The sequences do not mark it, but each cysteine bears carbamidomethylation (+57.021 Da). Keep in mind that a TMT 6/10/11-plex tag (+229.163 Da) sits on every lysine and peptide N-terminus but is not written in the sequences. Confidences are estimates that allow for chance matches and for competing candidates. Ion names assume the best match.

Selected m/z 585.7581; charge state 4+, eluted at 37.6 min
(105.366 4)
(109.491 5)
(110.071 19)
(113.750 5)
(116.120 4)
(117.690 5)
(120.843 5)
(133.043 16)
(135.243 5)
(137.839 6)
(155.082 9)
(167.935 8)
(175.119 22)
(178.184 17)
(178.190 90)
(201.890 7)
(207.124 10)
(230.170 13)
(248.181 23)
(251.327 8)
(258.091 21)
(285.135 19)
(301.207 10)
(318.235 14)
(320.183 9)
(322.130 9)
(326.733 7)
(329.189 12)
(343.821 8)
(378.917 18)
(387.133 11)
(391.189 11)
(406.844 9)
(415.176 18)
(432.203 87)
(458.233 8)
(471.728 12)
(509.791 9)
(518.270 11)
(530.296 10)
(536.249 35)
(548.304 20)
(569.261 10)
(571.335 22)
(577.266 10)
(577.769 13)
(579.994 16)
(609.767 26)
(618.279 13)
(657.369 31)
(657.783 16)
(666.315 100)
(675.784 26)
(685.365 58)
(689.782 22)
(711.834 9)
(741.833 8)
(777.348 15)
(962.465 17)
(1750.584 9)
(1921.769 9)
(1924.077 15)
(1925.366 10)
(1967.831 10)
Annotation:
110.071	imm(H)
133.043	imm(C(cam))
175.119	y_1
230.170	whole tag
258.091	int PC
285.135	y_4^2
301.207	b_1
387.133	int PCE
415.176	y_3-NH3
432.203	y_3
471.728	b_6^2
530.296	b_3-H2O
536.249	b_7^2
548.304	b_3
569.261	y_4
609.767	b_8^2
657.369	a_4
666.315	y_5
685.365	b_4
689.782	b_9^2
777.348	y_6-NH3
962.465	y_8
Match: AW[Trp->Kynurenin]GHPCEM[Oxidation]CPAQPHPCR
Confidence: good, 90%
PTMs: oxidation to kynurenine on W2 and oxidation on M8
Calculated monoisotopic mass: 2339.0019 Da
Error: +0.6 ppm
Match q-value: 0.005
Protein match: Fibrillin-1 (FBN1, P35555)
Neutral mass: 2339.003 Da

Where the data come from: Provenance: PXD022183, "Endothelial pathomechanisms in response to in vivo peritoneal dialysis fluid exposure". The material is from Homo sapiens. Digested with trypsin. The instrument in this experiment was Q Exactive; ions were fragmented by HCD.